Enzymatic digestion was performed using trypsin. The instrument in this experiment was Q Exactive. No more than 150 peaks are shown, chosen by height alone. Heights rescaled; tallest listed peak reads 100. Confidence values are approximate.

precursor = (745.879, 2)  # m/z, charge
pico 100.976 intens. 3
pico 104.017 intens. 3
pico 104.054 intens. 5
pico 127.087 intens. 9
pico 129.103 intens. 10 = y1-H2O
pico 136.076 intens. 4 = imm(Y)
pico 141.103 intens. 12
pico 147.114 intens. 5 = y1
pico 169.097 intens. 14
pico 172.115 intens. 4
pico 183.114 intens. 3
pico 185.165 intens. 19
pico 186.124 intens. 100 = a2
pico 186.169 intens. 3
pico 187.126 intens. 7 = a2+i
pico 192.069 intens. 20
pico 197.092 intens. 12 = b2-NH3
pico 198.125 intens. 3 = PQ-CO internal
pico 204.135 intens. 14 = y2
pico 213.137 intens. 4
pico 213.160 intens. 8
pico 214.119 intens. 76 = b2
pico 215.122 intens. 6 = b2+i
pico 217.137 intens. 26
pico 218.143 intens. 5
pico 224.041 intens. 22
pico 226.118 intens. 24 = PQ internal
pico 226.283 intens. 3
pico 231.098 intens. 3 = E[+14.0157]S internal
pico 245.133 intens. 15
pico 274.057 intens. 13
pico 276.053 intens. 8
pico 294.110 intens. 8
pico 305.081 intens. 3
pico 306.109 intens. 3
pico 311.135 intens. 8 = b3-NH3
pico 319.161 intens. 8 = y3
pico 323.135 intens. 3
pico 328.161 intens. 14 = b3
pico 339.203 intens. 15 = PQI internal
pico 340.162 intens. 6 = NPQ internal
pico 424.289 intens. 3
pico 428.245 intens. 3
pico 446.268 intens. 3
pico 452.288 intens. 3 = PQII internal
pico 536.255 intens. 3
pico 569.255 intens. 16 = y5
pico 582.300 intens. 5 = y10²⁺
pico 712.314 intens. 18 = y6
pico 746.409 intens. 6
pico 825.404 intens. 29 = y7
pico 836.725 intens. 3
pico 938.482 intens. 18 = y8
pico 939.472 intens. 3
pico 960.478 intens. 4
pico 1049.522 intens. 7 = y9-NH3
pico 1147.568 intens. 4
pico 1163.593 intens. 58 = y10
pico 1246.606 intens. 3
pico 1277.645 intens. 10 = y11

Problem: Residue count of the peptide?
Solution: Residues: 13.

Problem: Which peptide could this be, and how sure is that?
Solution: {"NVNPQIIE[+14.0157]SYDGK": "fairly high, 90%"}

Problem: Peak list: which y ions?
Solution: y1, y2, y3, y5, y6, y7, y8, y10 and y11.

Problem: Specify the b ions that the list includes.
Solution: b2 and b3.

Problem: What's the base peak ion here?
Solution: That peak, m/z 186.124, is a2: the first 2 residues (NV), charge 1+, minus CO.

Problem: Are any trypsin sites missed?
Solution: No, none.